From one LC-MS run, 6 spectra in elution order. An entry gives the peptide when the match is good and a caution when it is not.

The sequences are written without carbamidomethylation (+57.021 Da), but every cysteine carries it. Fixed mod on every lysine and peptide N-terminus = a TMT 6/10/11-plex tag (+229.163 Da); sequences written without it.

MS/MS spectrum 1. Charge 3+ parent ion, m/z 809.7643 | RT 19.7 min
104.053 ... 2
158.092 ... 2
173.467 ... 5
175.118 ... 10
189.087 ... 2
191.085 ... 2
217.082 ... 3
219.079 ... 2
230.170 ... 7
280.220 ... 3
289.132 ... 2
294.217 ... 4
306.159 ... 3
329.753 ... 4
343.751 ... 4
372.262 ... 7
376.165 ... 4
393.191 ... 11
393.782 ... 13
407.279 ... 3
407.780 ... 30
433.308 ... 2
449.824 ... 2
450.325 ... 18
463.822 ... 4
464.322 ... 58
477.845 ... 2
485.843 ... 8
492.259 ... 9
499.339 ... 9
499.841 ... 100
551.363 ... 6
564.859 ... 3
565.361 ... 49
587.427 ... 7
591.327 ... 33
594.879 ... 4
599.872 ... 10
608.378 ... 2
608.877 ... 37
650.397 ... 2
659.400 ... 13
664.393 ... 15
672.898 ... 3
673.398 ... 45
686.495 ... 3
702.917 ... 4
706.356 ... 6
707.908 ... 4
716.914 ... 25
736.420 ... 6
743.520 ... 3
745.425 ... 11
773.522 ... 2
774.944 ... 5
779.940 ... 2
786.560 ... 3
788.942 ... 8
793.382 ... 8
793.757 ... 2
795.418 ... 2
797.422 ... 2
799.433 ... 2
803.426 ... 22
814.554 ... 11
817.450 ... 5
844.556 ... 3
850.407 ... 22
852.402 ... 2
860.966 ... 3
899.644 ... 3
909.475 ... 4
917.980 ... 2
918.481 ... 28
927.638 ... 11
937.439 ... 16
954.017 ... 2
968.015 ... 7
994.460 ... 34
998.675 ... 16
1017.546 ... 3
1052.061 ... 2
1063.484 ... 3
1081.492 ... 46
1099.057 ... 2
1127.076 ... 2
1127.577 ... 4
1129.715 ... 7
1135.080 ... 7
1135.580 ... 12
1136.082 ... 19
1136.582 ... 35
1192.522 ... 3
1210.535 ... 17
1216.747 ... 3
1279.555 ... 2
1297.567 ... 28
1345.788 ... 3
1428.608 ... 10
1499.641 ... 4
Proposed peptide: KVGALAMSESGSGSDVVSMR picked at isotope +1
Match confidence: high
Intensity explained: 80%
Bond coverage: 19 of 19
Species: Chaetomium thermophilum
Residues the ladder does not order: none
Identified fragments: 175.12 y1; 306.16 y2; 393.19 y3; 492.26 y4; 591.33 y5; 706.36 y6; 793.38 y7; 850.41 y8; 937.44 y9; 994.46 y10; 1081.49 y11; 1210.54 y12; 1297.57 y13; 1428.61 y14; 1499.64 y15; 587.43 b1; 294.22 b1^2; 686.50 b2; 343.75 b2^2; 743.52 b3; 372.26 b3^2; 814.55 b4; 407.78 b4^2; 927.64 b5; 464.32 b5^2; 998.68 b6; 499.84 b6^2; 1129.72 b7; 565.36 b7^2; 1216.75 b8; 608.88 b8^2; 1345.79 b9; 673.40 b9^2; 716.91 b10^2; 745.43 b11^2; 788.94 b12^2; 817.45 b13^2; 860.97 b14^2; 918.48 b15^2; 968.02 b16^2; 1017.55 b17^2; 158.09 y1-NH3; 289.13 y2-NH3; 376.17 y3-NH3; 1063.48 y11-H2O; 1192.52 y12-H2O; 1279.56 y13-H2O; 599.87 b8-H2O^2; 664.39 b9-H2O^2; 707.91 b10-H2O^2; 736.42 b11-H2O^2; 779.94 b12-H2O^2; 909.48 b15-H2O^2; 1052.06 b18-H2O^2; 786.56 a4; 899.64 a5; 803.43 precursor-H2O^3; 189.09 int. SE-CO; 191.09 int. MS-CO; 217.08 int. SE; 219.08 int. MS; 104.05 imm. M; 230.17 tag ion

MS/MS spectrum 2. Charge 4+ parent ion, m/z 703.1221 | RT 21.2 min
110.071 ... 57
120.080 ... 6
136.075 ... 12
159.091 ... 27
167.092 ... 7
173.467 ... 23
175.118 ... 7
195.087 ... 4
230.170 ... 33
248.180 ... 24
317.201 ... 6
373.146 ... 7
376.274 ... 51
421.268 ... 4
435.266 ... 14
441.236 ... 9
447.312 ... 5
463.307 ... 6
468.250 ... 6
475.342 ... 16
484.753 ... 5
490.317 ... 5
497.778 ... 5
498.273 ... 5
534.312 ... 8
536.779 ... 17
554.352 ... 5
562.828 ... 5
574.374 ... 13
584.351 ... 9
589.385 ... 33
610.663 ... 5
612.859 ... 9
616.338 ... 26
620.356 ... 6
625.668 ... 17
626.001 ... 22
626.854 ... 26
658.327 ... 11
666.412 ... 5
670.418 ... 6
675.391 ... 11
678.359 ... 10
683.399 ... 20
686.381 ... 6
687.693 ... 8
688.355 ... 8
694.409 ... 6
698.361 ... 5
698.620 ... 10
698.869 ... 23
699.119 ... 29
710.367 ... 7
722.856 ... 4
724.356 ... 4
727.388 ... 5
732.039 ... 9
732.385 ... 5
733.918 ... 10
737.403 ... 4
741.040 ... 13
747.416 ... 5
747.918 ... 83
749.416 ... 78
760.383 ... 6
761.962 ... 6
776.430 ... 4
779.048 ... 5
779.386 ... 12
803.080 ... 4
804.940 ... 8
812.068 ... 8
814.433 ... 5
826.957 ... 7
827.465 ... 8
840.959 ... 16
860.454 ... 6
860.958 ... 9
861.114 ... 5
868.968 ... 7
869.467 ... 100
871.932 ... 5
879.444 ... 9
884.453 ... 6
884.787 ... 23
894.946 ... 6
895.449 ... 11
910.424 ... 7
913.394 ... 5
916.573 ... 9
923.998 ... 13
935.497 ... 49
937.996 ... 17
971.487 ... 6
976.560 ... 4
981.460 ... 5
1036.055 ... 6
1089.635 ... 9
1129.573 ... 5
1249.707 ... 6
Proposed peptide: NGKQ(-nh3)PTGQLEWGHWCNVK
Match confidence: low
Close rivals: N(-nh3)GKQPTGQLEWGHWCNVK [very low]
Identified fragments, assuming the first: 376.27 y1; 475.34 y2; 589.39 y3; 749.42 y4; 935.50 y5; 468.25 y5^2; 536.78 y6^2; 1129.57 y7; 658.33 y8^2; 722.86 y9^2; 779.39 y10^2; 871.93 y12^2; 435.27 b4^2; 534.31 b6^2; 562.83 b7^2; 626.85 b8^2; 683.40 b9^2; 747.92 b10^2; 840.96 b11^2; 869.47 b12^2; 938.00 b13^2; 625.67 b13^3; 687.69 b14^3; 741.04 b15^3; 779.05 b16^3; 812.07 b17^3; 732.39 y4-NH3; 860.45 b12-H2O^2; 860.96 b12-NH3^2; 698.62 precursor-H2O^4; 698.87 precursor-NH3^4; 167.09 int. GH-CO; 195.09 int. GH; 373.15 int. EWG; 110.07 imm. H; 159.09 imm. W; 230.17 tag ion; 626.00 b13^3 isotope; 699.12 precursor-NH3^4 isotope

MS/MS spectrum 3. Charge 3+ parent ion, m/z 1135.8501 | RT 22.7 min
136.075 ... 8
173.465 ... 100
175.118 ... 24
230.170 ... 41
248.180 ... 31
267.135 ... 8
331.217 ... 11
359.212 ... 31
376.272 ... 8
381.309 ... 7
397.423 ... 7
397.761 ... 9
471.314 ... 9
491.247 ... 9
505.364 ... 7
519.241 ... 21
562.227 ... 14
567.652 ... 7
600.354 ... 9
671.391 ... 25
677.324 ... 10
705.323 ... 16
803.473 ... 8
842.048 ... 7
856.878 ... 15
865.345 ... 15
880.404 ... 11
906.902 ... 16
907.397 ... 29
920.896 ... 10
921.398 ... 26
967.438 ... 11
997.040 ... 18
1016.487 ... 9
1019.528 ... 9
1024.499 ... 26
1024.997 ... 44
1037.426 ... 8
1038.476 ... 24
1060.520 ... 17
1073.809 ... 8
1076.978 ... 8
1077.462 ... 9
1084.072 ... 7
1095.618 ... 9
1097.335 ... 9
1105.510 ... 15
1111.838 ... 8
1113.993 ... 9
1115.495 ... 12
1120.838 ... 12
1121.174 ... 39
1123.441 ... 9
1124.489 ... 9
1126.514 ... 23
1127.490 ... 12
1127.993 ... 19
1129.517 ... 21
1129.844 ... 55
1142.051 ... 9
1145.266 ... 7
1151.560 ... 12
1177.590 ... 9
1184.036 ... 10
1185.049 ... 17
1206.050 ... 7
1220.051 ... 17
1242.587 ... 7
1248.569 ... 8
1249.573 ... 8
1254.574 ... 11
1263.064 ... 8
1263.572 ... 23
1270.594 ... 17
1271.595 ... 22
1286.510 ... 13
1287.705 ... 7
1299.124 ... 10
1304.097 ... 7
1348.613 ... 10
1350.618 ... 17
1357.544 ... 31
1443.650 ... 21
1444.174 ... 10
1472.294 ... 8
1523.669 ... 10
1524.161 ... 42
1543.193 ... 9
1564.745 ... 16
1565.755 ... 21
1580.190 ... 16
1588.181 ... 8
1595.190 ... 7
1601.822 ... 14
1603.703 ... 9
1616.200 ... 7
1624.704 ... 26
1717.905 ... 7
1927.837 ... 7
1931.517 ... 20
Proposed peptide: ECWCGNSYAPTREPNTTLASVANCNFR picked at isotope +1
Match confidence: fairly high
Intensity explained: 47%
Bond coverage: 16 of 26
Species: Chaetomium thermophilum
Residues the ladder does not order: G5-N6, P10-E13, P14-N15, V21-F26
Identified fragments: 175.12 y1; 880.40 y7; 967.44 y8; 1038.48 y9; 1151.56 y10; 677.32 y12^2; 1564.75 y14; 1024.50 y18^2; 1185.05 y21^2; 1270.59 y23^2; 1350.62 y24^2; 1443.65 y25^2; 1523.67 y26^2; 359.21 b1; 519.24 b2; 705.32 b3; 865.35 b4; 1123.44 b7; 1286.51 b8; 1357.54 b9; 920.90 b13^2; 1076.98 b16^2; 1127.49 b17^2; 1184.04 b18^2; 1263.06 b20^2; 1304.10 b21-NH3^2; 331.22 a1; 491.25 a2; 1129.52 precursor-H2O^3; 1129.84 precursor-NH3^3; 136.08 imm. Y; 230.17 tag ion; 921.40 b13^2 isotope; 1025.00 y18^2 isotope; 1127.99 b17^2 isotope; 1263.57 b20^2 isotope; 1524.16 y26^2 isotope; 1565.76 y14 isotope

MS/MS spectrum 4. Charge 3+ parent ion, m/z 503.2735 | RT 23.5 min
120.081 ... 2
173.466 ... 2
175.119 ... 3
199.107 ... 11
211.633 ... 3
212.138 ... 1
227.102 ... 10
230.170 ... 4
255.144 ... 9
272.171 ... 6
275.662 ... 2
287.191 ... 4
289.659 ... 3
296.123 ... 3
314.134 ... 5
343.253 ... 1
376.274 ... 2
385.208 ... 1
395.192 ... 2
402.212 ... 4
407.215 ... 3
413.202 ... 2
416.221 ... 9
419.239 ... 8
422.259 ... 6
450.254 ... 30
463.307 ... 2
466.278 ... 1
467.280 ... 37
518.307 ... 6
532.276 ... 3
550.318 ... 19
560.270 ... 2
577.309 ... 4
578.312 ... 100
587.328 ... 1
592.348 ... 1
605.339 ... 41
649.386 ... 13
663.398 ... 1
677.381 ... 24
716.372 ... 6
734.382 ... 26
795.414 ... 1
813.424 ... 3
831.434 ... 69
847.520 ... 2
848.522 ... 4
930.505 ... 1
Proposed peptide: GYQVPESVFPR
Match confidence: high
Precursor error: -3.1 ppm
Intensity explained: 85%
Bond coverage: 10 of 10
Species: Chaetomium thermophilum
Residues the ladder does not order: none
Identified fragments: 175.12 y1; 272.17 y2; 419.24 y3; 518.31 y4; 605.34 y5; 734.38 y6; 831.43 y7; 416.22 y7^2; 930.51 y8; 287.19 b1; 450.25 b2; 578.31 b3; 677.38 b4; 255.14 y2-NH3; 402.21 y3-NH3; 587.33 y5-H2O; 716.37 y6-H2O; 813.42 y7-H2O; 407.22 y7-H2O^2; 422.26 a2; 550.32 a3; 649.39 a4; 199.11 int. PE-CO; 227.10 int. PE; 296.12 int. PES-H2O; 314.13 int. PES; 413.20 int. VPES; 560.27 int. PESVF; 120.08 imm. F; 230.17 tag ion

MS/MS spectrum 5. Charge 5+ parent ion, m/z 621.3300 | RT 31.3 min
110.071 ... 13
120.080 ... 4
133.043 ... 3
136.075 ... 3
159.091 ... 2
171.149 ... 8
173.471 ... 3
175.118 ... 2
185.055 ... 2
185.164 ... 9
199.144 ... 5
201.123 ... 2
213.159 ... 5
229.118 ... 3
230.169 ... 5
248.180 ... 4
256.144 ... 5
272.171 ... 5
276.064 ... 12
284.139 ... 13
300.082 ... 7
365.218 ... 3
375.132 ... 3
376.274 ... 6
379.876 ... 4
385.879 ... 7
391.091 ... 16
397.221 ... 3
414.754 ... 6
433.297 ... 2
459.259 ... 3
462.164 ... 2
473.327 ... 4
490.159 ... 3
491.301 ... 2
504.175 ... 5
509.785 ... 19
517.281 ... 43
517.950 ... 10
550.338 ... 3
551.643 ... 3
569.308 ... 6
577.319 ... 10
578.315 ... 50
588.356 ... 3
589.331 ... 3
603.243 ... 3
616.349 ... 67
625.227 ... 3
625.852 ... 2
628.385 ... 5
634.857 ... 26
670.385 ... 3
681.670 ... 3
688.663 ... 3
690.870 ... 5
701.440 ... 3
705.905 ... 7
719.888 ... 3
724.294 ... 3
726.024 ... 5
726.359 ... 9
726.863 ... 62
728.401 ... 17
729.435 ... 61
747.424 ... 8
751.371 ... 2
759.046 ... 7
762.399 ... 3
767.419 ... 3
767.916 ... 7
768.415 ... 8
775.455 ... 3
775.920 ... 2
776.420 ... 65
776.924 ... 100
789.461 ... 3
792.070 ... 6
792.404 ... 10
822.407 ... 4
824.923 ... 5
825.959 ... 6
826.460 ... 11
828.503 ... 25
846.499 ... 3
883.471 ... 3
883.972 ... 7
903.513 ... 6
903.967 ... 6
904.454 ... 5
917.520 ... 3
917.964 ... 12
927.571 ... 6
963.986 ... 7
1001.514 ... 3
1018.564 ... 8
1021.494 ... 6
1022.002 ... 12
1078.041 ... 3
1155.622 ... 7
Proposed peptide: TADVIVVLDCDVPWIHTQCKPR + a sodium ion in place of a proton (+21.982 Da) (site open)
Match confidence: fairly high
Species: Chaetomium thermophilum
Identified fragments: 175.12 y1; 272.17 y2; 789.46 y4; 917.52 y5; 459.26 y5^2; 1018.56 y6; 509.79 y6^2; 1155.62 y7; 578.32 y7^2; 385.88 y7^3; 634.86 y8^2; 776.42 y10^2; 517.95 y10^3; 825.96 y11^2; 883.47 y12^2; 726.02 y15^3; 759.05 y16^3; 792.07 y17^3; 517.28 b3; 616.35 b4; 729.44 b5; 828.50 b6; 927.57 b7; 569.31 y7-H2O^2; 625.85 y8-H2O^2; 767.42 y10-H2O^2; 767.92 y10-NH3^2; 588.36 a4; 701.44 a5; 171.15 int. VV-CO; 185.16 int. VI-CO; 199.14 int. VV; 213.16 int. VI; 256.14 int. PW-CO; 276.06 int. CD; 284.14 int. PW; 375.13 int. CDV; 397.22 int. PWI; 110.07 imm. H; 133.04 imm. C(cam); 159.09 imm. W; 230.17 tag ion; 726.36 y15^3 isotope; 768.42 y10-NH3^2 isotope; 776.92 y10^2 isotope; 792.40 y17^3 isotope; 826.46 y11^2 isotope

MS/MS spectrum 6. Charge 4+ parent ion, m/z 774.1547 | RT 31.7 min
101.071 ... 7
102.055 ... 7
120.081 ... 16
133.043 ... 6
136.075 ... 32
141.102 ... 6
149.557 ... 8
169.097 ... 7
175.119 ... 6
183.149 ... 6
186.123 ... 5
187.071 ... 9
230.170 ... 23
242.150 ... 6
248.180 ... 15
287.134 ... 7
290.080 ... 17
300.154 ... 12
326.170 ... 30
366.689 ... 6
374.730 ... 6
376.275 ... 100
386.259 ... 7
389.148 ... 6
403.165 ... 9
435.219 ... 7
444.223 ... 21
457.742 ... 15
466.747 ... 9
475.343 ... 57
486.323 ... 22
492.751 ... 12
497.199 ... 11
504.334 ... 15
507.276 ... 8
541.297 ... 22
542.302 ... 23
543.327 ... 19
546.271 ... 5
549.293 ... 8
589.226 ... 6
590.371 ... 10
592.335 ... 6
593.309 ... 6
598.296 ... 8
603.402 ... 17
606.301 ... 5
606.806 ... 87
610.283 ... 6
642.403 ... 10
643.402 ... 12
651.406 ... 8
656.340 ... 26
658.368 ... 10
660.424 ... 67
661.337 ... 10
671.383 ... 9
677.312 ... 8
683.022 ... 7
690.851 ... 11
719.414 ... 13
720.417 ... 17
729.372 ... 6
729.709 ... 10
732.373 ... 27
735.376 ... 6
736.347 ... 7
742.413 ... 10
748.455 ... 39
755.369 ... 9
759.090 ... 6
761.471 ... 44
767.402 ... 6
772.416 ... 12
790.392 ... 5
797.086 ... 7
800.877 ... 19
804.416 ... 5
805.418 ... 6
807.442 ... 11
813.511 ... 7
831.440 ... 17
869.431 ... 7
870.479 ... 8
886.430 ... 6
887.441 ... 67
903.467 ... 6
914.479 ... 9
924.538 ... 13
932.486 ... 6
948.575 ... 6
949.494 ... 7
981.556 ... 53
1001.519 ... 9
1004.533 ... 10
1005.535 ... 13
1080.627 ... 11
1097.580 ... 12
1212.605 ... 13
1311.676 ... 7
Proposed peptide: DASSAAVTVSELQFTPASVMQAQPSALR picked at isotope +2
Match confidence: fairly high
Intensity explained: 13%
Bond coverage: 10 of 27
Species: Chaetomium thermophilum
Residues the ladder does not order: D1-A5, V9-V19, P24-L27
Identified fragments: 175.12 y1; 543.33 y5; 671.38 y6; 742.41 y7; 870.48 y8; 1001.52 y9; 661.34 b5; 732.37 b6; 831.44 b7; 932.49 b8; 492.75 y9-NH3^2; 914.48 b8-H2O; 101.07 imm. Q; 102.06 imm. E; 120.08 imm. F; 230.17 tag ion

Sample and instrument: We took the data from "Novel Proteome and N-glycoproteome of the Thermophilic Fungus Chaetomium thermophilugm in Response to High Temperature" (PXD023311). The origin of the sample is Thermochaetoides thermophila. The sample: strain: CGMCC 3.17990; material: mycelium; medium: CCM medium; time: 3 days growth; temperature: 30, 50 and 55 °C mixed in one TMT set; fraction: 11. The proteins underwent trypsin digestion. Recorded with HCD fragmentation (instrument: Q Exactive Plus).